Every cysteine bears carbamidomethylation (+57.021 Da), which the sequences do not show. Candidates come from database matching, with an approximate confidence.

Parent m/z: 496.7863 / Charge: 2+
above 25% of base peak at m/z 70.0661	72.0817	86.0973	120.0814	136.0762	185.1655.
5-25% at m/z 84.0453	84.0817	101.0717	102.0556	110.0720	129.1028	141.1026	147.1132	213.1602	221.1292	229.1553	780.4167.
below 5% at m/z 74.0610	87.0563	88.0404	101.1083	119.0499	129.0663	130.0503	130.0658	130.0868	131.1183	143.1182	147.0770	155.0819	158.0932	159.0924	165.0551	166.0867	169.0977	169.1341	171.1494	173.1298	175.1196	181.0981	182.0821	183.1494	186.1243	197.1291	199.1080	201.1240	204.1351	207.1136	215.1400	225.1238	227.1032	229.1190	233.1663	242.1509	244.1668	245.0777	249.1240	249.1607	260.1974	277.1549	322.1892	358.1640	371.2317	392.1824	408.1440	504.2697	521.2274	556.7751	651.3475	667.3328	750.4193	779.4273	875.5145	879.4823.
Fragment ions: 72.08 -> Imm-V, 84.05 -> Imm-E-H2O, 84.08 -> Imm-K-NH3, 86.10 -> Imm-L/I, 88.04 -> Imm-D, 101.11 -> Imm-K, 102.06 -> Imm-E, 129.10 -> y1-H2O, 130.09 -> y1-NH3, 136.08 -> Imm-Y, 147.11 -> y1, 185.17 -> a2, 213.16 -> b2, 245.08 -> internal-DE, 249.16 -> internal-LY-CO, 260.20 -> y2, 277.15 -> internal-LY, 358.16 -> internal-DEI, 371.23 -> y3-H2O, 392.18 -> internal-LYD, 408.14 -> internal-YDE, 504.27 -> y4, 521.23 -> internal-LYDE, 667.33 -> y5, 780.42 -> y6, 879.48 -> y7
Match: LVLYDEIK (95%)
Molecular formula: C47H77N9O14
Precursor mass error: -1.0 ppm
Cleavages seen: 6 of 7
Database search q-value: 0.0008
Termini: one end was not made by the enzyme
Residues the ladder does not order: D5-E6

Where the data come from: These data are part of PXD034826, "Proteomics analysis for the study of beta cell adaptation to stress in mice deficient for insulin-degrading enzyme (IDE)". The sample was sourced from Mus musculus. The sample: strain: NOD; material: pancreatic islets. The digesting enzyme was trypsin. Spectrometer: timsTOF. These are deconvoluted peaks, so an ion of higher charge, the precursor included, can appear at its 1+ m/z.